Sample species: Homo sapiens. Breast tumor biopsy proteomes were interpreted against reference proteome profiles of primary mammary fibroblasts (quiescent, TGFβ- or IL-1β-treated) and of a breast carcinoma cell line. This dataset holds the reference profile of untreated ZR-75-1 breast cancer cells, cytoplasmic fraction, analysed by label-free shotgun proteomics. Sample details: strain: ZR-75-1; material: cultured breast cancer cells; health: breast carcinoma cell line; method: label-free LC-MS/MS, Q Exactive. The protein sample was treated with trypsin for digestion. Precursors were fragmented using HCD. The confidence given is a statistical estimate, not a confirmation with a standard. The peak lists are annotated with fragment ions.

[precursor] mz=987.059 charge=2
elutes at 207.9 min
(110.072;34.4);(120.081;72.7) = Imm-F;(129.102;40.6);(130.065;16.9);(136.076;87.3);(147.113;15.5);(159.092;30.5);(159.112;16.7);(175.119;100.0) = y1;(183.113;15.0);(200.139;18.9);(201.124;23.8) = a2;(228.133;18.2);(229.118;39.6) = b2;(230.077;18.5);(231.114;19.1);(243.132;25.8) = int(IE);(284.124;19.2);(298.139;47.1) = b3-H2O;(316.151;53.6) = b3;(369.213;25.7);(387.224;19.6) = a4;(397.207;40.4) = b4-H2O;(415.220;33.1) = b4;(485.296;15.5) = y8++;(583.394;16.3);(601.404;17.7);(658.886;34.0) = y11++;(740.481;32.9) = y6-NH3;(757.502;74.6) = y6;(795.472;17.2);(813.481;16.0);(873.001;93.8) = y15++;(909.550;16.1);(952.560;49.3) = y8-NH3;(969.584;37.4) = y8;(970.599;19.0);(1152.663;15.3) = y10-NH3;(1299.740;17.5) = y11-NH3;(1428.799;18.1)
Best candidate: LDSVIEFSIPDSLLIRR, 0.90
Explained intensity: 62% | Bonds covered: 7 of 16 | From protein: Adenylate kinase 2, mitochondrial (AK2, P54819) | Residues: 122-138